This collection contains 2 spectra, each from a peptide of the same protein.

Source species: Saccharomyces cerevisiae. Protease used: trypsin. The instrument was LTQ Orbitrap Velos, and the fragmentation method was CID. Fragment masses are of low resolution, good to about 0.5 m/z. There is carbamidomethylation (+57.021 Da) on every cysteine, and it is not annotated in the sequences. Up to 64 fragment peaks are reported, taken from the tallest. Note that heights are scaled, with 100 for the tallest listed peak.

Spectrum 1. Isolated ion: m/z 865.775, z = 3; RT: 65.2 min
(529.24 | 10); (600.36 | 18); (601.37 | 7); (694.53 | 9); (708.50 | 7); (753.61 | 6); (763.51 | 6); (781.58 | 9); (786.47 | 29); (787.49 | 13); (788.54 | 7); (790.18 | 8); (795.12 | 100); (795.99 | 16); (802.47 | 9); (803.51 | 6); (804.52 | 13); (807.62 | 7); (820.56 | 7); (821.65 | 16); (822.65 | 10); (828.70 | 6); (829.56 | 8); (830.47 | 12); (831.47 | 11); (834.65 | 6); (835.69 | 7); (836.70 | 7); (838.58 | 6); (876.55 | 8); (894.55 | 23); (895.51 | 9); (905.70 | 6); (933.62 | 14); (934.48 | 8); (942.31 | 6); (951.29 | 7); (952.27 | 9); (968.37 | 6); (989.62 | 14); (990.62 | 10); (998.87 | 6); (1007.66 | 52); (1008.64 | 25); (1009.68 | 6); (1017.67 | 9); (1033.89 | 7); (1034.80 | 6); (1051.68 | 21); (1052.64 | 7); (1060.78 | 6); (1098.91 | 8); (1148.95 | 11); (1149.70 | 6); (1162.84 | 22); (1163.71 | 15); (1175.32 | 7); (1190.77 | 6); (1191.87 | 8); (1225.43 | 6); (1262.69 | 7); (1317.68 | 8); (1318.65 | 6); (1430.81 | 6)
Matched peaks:
| m/z | ion |
|---|---|
| 529.24 | y4 |
| 600.36 | y5 |
| 786.47 | y6 |
| 933.62 | y7 |
| 795.12 | y13(2+) |
| 1051.68 | y18(2+) |
| 1148.95 | y20(2+) |
| 1262.69 | y22(2+) |
| 694.53 | b7 |
| 894.55 | b9 |
| 1007.66 | b10 |
| 1191.87 | b12 |
| 905.70 | b17(2+) |
| 1162.84 | b21(2+) |
| 876.55 | b9-H2O |
| 989.62 | b10-H2O or b18-H2O(2+) |
| 601.37 | y5 13C |
| 787.49 | y6 13C |
| 895.51 | b9 13C |
| 934.48 | y7 13C |
| 1008.64 | b10 13C |
Peptide matches:
1. ADLPPSLTVLPSNDELFWAEQPR | secure, 99%

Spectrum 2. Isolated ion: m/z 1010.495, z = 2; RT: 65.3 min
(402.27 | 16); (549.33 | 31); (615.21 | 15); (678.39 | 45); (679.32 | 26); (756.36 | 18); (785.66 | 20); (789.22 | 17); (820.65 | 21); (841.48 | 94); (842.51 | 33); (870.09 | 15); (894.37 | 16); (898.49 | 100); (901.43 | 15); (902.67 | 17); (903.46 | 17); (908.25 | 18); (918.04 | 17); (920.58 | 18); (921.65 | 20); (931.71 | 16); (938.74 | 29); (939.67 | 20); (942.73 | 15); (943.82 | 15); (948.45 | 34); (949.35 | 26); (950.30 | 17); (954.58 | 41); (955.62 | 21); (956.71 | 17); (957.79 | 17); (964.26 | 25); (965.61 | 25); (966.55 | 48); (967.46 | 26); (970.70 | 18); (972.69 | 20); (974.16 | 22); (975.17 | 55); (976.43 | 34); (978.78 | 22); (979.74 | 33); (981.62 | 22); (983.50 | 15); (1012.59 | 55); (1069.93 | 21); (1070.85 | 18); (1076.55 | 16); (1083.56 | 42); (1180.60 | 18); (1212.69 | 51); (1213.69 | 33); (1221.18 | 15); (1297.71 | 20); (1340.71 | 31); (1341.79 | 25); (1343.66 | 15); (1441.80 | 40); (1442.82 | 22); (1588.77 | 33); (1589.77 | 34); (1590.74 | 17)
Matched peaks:
| m/z | ion |
|---|---|
| 402.27 | y3 |
| 549.33 | y4 |
| 678.39 | y5 |
| 841.48 | y6 |
| 954.58 | y7 |
| 1083.56 | y8 |
| 1212.69 | y9 |
| 1340.71 | y10 |
| 1441.80 | y11 |
| 1588.77 | y12 |
| 842.51 | y6 13C |
| 955.62 | y7 13C |
| 1213.69 | y9 13C |
| 1341.79 | y10 13C |
| 1442.82 | y11 13C |
| 1589.77 | y12 13C |
Peptide matches:
1. FNGIFTQEEIYEFVQR | secure, 99%

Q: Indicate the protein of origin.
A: Recyclin-1 (RCY1, P39531).

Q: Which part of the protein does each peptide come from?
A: ADLPPSLTVLPSNDELFWAEQPR (209-231), FNGIFTQEEIYEFVQR (799-814).

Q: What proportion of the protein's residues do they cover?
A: The protein has 840 residues and they cover 39 of them (5%).